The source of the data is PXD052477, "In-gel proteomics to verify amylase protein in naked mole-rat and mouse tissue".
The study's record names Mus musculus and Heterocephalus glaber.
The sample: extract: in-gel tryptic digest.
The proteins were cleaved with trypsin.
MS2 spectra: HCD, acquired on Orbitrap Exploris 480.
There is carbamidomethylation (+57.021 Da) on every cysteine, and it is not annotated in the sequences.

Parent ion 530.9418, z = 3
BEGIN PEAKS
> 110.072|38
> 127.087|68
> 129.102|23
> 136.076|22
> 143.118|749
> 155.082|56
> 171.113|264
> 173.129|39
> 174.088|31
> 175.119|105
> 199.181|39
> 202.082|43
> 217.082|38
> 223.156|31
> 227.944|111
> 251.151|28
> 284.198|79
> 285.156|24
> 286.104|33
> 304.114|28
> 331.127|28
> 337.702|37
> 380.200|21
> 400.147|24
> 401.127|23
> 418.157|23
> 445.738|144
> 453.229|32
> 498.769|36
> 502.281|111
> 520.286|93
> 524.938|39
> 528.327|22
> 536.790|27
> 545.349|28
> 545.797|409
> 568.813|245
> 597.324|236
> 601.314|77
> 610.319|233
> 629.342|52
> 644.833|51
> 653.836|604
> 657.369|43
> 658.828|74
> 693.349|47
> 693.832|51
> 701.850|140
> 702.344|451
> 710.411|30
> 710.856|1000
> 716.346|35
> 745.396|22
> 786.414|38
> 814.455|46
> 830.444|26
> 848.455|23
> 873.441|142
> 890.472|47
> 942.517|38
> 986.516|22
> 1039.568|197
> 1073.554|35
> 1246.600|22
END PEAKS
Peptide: GLNSESISEETLRR
Confidence: near certain, 99%
PTMs: none; Formula: C64H111N21O26; Precursor error: +1.7 ppm; Backbone bonds with an ion: 9 of 13; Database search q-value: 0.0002; Observed mass: 1589.804 Da; Stretches of unproven order: G1-L2, S8-E9, T11-R13
Peaks accounted for:
| m/z | ion |
|---|---|
| 143.118 | a2 |
| 171.113 | b2 |
| 174.088 | int NS-28 |
| 175.119 | y1 |
| 202.082 | int NS |
| 217.082 | int SE |
| 285.156 | b3 |
| 286.104 | int SES-18 |
| 304.114 | int SES |
| 331.127 | int NSE |
| 337.702 | y5(2+) |
| 418.157 | int NSES |
| 445.738 | y7(2+) |
| 502.281 | y8(2+) |
| 524.938 | precursor-18(3+) |
| 528.327 | y4-17 |
| 536.790 | y9-18(2+) |
| 545.349 | y4 |
| 545.797 | y9(2+) |
| 601.314 | y10-18(2+) |
| 610.319 | y10(2+) |
| 644.833 | y11-18(2+) |
| 653.836 | y11(2+) |
| 657.369 | y5-17 |
| 701.850 | y12-18(2+) |
| 702.344 | y12-17(2+) |
| 710.856 | y12(2+) |
| 786.414 | y6-17 |
| 873.441 | y7-17 |
| 890.472 | y7 |
| 1073.554 | y9-17 |
Likely co-fragmented peptide: AVLLGPPGAGKGTQAPR [z=3] - b3 284.198, y6 629.342, y8 814.455, y10 942.517, y11 1039.568